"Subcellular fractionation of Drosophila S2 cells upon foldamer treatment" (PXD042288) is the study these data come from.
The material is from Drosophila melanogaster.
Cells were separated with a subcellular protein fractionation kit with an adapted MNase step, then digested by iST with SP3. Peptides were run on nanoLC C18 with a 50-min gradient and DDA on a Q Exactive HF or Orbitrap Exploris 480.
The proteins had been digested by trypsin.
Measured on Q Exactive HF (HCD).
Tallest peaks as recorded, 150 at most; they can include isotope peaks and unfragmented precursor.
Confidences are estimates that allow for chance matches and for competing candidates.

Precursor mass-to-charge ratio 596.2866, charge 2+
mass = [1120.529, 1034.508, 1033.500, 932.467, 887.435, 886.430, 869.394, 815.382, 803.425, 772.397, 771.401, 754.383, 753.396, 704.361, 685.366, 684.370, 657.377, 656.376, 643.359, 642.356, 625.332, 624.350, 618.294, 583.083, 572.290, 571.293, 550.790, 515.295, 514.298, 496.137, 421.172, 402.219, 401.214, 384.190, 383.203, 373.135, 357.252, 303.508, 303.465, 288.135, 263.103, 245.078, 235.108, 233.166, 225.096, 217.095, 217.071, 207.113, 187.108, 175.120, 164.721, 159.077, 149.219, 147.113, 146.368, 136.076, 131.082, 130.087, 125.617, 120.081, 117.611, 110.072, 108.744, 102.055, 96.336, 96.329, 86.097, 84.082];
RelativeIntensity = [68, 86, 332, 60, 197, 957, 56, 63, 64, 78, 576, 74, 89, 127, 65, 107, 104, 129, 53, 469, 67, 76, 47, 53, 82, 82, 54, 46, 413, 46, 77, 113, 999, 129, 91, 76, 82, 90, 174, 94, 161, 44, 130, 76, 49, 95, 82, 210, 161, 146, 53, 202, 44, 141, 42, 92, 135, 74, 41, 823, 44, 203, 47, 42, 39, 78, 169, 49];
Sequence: ASFDEQLPER
Assignment confidence: secure, 99%
Alternative assignments: none
Mods: none; Elemental formula: C51H78N14O19; Calculated monoisotopic mass: 1190.5568 Da; Organism: Drosophila melanogaster; Residues the ladder does not order: P8-E9
Assignments:
86.097 → immonium L/I
102.055 → immonium E
120.081 → immonium F
131.082 → a2
159.077 → b2
175.120 → y1
207.113 → internal-SF-CO
235.108 → internal-SF
245.078 → internal-DE
263.103 → internal-FD
288.135 → b3-H2O
373.135 → internal-DEQ
383.203 → y3-H2O
384.190 → y3-NH3
401.214 → y3
402.219 → y3 iso1
421.172 → b4
514.298 → y4
624.350 → y5-H2O
625.332 → y5-NH3
642.356 → y5
643.359 → y5 iso1
753.396 → y6-H2O
754.383 → y6-NH3
771.401 → y6
869.394 → y7-NH3
886.430 → y7
887.435 → y7 iso1
1033.500 → y8
1034.508 → y8 iso1
1120.529 → y9